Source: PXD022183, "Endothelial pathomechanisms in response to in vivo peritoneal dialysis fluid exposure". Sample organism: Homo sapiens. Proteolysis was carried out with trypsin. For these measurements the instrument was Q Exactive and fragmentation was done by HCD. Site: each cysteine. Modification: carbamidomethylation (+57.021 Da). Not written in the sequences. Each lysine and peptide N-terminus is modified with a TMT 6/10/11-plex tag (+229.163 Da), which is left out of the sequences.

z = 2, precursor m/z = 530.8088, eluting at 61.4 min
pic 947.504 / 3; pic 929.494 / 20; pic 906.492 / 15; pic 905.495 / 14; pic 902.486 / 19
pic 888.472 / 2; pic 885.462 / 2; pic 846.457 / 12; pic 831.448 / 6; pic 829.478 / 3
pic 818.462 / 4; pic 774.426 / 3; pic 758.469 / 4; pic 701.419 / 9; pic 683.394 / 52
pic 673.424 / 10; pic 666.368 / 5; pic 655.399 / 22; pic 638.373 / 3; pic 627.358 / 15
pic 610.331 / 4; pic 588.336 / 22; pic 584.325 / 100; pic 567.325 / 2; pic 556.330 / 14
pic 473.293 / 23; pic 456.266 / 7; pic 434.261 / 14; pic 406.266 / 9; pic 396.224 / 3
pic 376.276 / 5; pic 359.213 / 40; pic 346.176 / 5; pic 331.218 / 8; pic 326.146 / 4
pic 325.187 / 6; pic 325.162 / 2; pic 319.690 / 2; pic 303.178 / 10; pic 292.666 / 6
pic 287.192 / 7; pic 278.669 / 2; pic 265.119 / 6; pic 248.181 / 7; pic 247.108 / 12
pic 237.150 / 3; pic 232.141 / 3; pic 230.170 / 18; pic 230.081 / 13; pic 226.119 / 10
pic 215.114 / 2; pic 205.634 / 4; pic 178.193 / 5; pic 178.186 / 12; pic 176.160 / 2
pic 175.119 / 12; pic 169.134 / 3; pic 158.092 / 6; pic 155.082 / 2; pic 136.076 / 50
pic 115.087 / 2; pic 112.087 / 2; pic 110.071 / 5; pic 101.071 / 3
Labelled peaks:
101.07	immonium Q
112.09	immonium R-17
158.09	y1-17
175.12	y1
215.11	y2-17
230.17	whole tag
232.14	y2
287.19	b1
406.27	a2
434.26	b2
588.34	b4
610.33	y6-17
627.36	y6
673.42	a5
701.42	b5
774.43	y7
829.48	b6
Assignment: GFPGLQGR, probability 0.95
Modifications: only the fixed ones; Chemical formula: C45[13C]4H78N13[15N]O12; Theoretical neutral mass: 1059.6028 Da; Cleavages seen: 6 of 7; Neutral mass: 1059.603 Da; Order not fixed by the main ion series: P3-G4